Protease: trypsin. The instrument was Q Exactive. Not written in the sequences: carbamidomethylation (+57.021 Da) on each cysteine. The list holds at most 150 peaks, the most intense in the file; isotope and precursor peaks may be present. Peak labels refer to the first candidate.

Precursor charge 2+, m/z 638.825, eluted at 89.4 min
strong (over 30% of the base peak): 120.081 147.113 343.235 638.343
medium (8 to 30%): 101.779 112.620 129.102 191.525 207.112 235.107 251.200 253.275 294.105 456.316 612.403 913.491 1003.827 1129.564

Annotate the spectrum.
147.113 -> y(1) +K, 343.235 -> y(3) +PV, 456.316 -> y(4) +L, 612.403 -> y(6) +GV, 913.491 -> y(9) +DAD, 1129.564 -> y(11) +SE, 235.107 -> b(2) +FS, 129.102 -> y(1)-H2O, 207.112 -> a(2), 120.081 -> imm F

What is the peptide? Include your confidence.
{"FSEDADGVLPVK": "99%"}

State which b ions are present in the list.
b2.

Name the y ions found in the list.
y1, y3, y4, y6, y9 and y11.

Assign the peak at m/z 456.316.
The peak at m/z 456.316 is assigned to y(4), which represents the last 4 residues (LPVK), charge 1+.

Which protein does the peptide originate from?
Rab3 GTPase-activating protein non-catalytic subunit (Rab3gap2, Q5U1Z0), residues 698 to 709; the same sequence is also encoded elsewhere (other genes: 1).